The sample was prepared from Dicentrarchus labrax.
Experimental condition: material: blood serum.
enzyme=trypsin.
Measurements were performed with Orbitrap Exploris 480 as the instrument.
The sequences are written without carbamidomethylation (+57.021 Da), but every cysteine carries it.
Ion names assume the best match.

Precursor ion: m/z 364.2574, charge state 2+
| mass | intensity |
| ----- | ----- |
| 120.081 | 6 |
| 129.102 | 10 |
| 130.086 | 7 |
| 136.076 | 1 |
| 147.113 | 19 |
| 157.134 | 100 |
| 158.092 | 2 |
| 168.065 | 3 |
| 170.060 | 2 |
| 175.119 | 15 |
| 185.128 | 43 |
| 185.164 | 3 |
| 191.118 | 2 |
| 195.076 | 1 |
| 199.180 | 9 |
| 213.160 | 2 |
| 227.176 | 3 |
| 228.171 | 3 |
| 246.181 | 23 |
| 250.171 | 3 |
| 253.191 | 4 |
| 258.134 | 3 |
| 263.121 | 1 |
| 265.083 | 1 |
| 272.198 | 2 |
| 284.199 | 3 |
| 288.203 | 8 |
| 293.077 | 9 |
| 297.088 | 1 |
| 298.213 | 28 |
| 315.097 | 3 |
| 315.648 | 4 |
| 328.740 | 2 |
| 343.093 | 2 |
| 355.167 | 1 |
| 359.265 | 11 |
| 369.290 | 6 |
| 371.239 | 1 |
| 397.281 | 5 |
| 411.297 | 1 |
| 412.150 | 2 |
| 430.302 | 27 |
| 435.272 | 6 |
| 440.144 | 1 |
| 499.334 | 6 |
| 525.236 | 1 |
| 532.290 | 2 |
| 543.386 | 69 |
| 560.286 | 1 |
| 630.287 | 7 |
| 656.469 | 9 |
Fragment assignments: y1+ +K 147.113, y2+ +V 246.181, y3+ +L 359.265, y4+ +A 430.302, y5+ +L 543.386, y5++ 272.198, y6+ +L 656.469, y6++ 328.740, b2+ +AL 185.128, b3+ +L 298.213, y1-H2O+ 129.102, y1-NH3+ 130.086, y2-H2O+ 228.171, a2+ 157.134, internal-LV-CO 185.164, internal-LL-CO 199.180, internal-LV 213.160, internal-LL 227.176, internal-ALV 284.199, internal-LALV 397.281, internal-LLAL 411.297
Best match: ALLALVK
Probability: 0.99
PTMs: none; Formula: C35H66N8O8; Calculated mass: 726.5004 Da; Intensity explained: 78%; Cleavages seen: 6 of 6; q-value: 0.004; Observed mass: 726.500 Da